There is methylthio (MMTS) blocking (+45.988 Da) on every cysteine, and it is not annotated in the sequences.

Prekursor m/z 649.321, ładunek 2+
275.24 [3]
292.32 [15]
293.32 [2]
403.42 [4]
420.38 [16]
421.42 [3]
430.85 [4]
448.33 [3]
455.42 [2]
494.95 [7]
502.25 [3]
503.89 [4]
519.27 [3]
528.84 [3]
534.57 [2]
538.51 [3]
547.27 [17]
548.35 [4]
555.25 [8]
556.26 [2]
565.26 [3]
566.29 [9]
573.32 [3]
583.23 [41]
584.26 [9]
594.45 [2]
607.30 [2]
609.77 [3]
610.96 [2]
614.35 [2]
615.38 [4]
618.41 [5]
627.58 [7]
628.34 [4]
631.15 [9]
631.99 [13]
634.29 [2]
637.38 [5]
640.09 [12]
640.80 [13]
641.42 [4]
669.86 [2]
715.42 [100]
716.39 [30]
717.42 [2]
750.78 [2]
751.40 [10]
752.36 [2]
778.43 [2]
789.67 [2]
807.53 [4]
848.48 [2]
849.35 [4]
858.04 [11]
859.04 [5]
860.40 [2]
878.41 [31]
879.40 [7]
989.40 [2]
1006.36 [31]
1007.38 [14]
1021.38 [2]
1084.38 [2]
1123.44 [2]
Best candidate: YQQYPAPQFR [almost certain, 99%]
Modifications: none
Elemental formula: C61H84N16O16
Theoretical neutral mass: 1296.6251 Da
Bonds covered: 6 of 9
Organism: Bemisia tabaci
Precursor neutral mass: 1296.627 Da
Identified fragments: 275.24 b2-NH3, 292.32 b2, 420.38 b3, 421.42 b3 13C, 503.89 y8(2+), 547.27 y4, 548.35 y4 13C, 555.25 a4, 565.26 b4-H2O, 566.29 b4-NH3, 583.23 b4, 584.26 b4 13C, 618.41 y5, 715.42 y6, 716.39 y6 13C, 751.40 b6, 752.36 b6 13C, 848.48 b7, 878.41 y7, 879.40 y7 13C, 1006.36 y8, 1007.38 y8 13C

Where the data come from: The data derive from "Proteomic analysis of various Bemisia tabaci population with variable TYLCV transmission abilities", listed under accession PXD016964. The biological material was derived from Bemisia tabaci. Sample conditions: material: whole adult insects; medium: cotton seedlings. The proteins underwent trypsin digestion. Acquisition instrument: LTQ Orbitrap Velos. Fragment masses are of low resolution, good to about 0.5 m/z.